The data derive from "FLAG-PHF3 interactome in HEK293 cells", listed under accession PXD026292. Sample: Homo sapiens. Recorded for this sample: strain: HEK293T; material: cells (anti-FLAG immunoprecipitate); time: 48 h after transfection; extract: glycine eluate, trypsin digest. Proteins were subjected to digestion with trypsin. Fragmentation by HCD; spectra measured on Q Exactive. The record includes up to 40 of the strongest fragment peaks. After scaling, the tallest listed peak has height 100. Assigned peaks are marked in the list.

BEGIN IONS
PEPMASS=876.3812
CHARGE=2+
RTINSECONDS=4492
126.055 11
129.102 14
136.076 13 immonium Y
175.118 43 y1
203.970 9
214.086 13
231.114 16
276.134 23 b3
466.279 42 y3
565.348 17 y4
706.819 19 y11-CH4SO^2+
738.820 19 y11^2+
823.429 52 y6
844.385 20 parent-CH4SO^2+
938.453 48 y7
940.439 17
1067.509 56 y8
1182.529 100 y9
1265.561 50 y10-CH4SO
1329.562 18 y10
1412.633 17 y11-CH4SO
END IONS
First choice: GAFFM[+15.9949]DEDEEVYKR
Probability correct: 99%
Modified residues: oxidation on M5; Calculated mass: 1750.7509 Da; Precursor error: -1.7 ppm; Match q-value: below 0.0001